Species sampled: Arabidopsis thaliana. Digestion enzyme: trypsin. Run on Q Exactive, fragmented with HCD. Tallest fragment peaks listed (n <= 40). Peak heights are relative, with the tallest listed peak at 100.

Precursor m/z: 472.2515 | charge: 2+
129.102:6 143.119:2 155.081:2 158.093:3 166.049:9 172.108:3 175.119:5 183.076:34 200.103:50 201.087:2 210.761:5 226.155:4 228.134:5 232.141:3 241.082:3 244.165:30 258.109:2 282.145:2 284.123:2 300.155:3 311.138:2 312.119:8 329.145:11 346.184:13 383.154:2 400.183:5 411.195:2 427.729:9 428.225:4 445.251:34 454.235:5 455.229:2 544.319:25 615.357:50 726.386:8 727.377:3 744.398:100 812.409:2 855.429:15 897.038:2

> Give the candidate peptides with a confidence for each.
AQEAVVNGR
Reliability: 99%

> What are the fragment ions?
* 744.398 = y7
* 615.357 = y6
* 200.103 = b2
* 183.076 = b2-NH3
* 445.251 = y4
* 544.319 = y5
* 855.429 = y8-NH3
* 346.184 = y3
* 329.145 = b3
* 427.729 = y8-H2O²⁺
* 312.119 = b3-NH3
* 726.386 = y7-H2O
* 175.119 = y1
* 400.183 = b4
* 428.225 = y4-NH3
* 172.108 = a2
* 300.155 = EAV internal
* 727.377 = y7-NH3
* 158.093 = y1-NH3
* 232.141 = y2
* 201.087 = EA internal
* 258.109 = QE internal
* 383.154 = b4-NH3
* 282.145 = EAV-H2O internal
* 311.138 = b3-H2O

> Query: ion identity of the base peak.
At m/z 744.398: y7, corresponding to the last 7 residues (EAVVNGR), charge 1+.

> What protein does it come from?
ATP synthase gamma chain 1, chloroplastic (ATPC1, Q01908), residues 84 to 92 (not unique: other genes encoding it, 1).

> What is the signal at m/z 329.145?
m/z 329.145 corresponds to b3, i.e. the first 3 residues (AQE), charge 1+.